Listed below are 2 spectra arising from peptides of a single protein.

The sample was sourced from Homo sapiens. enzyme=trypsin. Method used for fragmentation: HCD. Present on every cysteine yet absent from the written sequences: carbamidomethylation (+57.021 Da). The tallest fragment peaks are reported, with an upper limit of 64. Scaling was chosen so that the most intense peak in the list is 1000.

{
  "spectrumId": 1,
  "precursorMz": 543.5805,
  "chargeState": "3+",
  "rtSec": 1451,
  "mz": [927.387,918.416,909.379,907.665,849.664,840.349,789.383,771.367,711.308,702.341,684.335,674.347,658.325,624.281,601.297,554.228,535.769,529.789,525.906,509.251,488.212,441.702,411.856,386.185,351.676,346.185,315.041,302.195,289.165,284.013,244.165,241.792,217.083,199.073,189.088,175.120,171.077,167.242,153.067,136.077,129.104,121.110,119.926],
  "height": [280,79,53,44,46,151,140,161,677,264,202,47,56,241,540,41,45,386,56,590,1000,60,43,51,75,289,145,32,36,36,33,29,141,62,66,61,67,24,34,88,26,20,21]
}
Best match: RDTDITSESDYGNR
Match probability: 99%
Other contenders: none found
Peaks accounted for: Imm-Y = 136.077; internal-TS-H2O = 171.077; y1 = 175.120; internal-TS = 189.088; internal-DT-H2O = 199.073; internal-DT = 217.083; y2 = 289.165; y3 = 346.185; b6++ = 351.676; b7-H2O++ = 386.185; b4 = 488.212; y4 = 509.251; b5 = 601.297; y5 = 624.281; a6 = 674.347; b6-H2O = 684.335; b6 = 702.341; y6 = 711.308; b7-H2O = 771.367; b7 = 789.383; y7 = 840.349; y8-H2O = 909.379; b8 = 918.416; y8 = 927.387

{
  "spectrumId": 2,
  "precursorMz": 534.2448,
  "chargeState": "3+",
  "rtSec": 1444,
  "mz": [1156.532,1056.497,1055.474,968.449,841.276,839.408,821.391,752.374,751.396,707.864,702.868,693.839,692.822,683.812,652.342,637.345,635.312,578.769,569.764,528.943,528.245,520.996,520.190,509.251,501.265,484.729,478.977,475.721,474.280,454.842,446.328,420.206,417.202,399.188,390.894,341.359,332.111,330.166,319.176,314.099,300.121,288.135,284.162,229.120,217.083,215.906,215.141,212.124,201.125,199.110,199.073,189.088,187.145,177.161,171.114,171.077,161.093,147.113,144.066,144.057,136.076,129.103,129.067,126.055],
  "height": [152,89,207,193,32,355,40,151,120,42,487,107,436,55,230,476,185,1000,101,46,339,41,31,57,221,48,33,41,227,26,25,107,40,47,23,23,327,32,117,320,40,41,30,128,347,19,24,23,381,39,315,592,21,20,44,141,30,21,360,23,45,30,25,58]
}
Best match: DTDITSESDYGNRK
Match probability: 99%
Other contenders: none found
Peaks accounted for: y1-H2O = 129.103; Imm-Y = 136.076; y1 = 147.113; internal-IT-CO = 187.145; a2 = 189.088; b2-H2O = 199.073; internal-DI-CO = 201.125; internal-IT = 215.141; b2 = 217.083; internal-DI = 229.120; b3-H2O = 314.099; y5++ = 319.176; internal-TDI = 330.166; b3 = 332.111; internal-DITS = 417.202; y7++ = 420.206; y4 = 474.280; y8-H2O++ = 475.721; y8++ = 484.729; y9++ = 528.245; y10-H2O++ = 569.764; y10++ = 578.769; y11++ = 635.312; y5 = 637.345; y12-H2O++ = 683.812; y12++ = 692.822; y6 = 752.374; y7-H2O = 821.391; y7 = 839.408; y8 = 968.449; y9 = 1055.474; y10 = 1156.532

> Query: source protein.
Leucine-rich repeat and coiled-coil domain-containing protein 1 (LRRCC1, Q9C099).

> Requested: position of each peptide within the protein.
RDTDITSESDYGNR (327-340), DTDITSESDYGNRK (328-341).

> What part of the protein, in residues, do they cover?
15 out of 1032 residues (1%).